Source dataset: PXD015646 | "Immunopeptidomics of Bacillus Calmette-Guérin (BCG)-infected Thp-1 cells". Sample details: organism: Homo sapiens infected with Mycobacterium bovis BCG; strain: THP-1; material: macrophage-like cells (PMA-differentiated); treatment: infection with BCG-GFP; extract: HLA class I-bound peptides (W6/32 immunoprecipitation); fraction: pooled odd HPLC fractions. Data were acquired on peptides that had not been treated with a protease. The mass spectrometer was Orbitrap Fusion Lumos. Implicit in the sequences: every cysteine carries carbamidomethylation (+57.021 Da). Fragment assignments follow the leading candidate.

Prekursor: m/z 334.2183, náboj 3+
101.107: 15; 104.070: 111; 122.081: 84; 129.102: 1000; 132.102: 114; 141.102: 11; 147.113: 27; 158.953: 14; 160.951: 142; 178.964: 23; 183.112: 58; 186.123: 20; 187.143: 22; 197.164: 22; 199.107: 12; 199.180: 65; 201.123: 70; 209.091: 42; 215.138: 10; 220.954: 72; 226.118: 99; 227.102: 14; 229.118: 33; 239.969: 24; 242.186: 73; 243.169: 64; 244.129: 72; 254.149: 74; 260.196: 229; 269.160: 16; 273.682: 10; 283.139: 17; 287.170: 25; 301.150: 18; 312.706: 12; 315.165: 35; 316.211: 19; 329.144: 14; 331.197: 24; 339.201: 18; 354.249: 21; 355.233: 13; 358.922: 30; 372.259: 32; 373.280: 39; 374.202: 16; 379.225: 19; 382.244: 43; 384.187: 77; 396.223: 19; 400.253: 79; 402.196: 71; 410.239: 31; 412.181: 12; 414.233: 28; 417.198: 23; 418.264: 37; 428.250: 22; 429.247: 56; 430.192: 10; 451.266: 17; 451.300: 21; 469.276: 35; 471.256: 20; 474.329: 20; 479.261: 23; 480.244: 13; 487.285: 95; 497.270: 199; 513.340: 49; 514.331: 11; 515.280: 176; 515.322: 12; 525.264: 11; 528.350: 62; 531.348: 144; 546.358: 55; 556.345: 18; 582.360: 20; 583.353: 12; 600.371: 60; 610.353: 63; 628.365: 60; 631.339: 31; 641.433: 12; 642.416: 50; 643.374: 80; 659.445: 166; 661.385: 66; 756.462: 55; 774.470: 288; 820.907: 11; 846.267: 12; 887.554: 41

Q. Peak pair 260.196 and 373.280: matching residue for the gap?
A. The interval measures 113.084 and matches leucine or isoleucine (L/I), residue mass 113.084.

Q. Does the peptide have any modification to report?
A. No, nothing to report.

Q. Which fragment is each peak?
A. 132.102 y1 +L | 260.196 y2 +K | 373.280 y3 +I | 187.143 y3++ | 474.329 y4 +T | 531.348 y5 +G | 659.445 y6 +K | 774.470 y7 +D | 887.554 y8 +L | 628.365 b6 | 242.186 y2-H2O | 243.169 y2-NH3 | 513.340 y5-H2O | 641.433 y6-H2O | 642.416 y6-NH3 | 756.462 y7-H2O | 379.225 y7-NH3++ | 610.353 b6-H2O | 199.180 a2 | 600.371 a6 | 269.160 internal KGT-H2O | 287.170 internal KGT | 301.150 internal DKG | 400.253 internal KGTI | 402.196 internal DKGT | 414.233 internal LDKG | 101.107 immonium K

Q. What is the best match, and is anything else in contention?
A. ILDKGTIKL
Match probability: 0.99

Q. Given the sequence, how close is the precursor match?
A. The computed m/z is 334.2182; the error is therefore +0.2 ppm.